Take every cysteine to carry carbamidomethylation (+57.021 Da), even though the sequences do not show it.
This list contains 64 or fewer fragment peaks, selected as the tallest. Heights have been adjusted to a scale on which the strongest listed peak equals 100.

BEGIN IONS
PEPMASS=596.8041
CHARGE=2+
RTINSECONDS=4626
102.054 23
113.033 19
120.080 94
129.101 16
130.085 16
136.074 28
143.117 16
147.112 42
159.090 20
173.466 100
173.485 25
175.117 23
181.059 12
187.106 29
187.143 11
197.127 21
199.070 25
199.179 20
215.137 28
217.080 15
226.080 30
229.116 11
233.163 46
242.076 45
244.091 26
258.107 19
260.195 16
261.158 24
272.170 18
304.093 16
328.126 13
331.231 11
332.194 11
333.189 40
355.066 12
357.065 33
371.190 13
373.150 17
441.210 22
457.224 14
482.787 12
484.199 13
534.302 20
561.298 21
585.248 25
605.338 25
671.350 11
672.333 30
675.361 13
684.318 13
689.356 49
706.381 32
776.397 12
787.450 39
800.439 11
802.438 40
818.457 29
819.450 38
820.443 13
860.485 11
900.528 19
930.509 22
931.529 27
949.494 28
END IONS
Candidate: ENFIQEVWK
How sure: very strong, 99%
Alternatives: none
Calculated monoisotopic mass: 1191.5924 Da
Mass error: +1.0 ppm
Explained intensity: 31%
Bonds covered: 6 of 8
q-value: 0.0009
Neutral mass: 1191.594 Da
Assigned peaks:
102.054: a1
120.080: imm. F
129.101: y1-H2O
130.085: y1-NH3
147.112: y1
159.090: imm. W
226.080: b2-H2O
244.091: b2
333.189: y2
371.190: int IQE
373.150: b3-H2O
561.298: y4
671.350: y5-H2O
672.333: y5-NH3
689.356: y5
802.438: y6

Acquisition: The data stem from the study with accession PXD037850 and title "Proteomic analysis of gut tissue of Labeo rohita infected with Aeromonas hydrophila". Organism(s): Labeo rohita. Protease: trypsin. The fragmentation method was HCD, and the measurements were made on Orbitrap Fusion.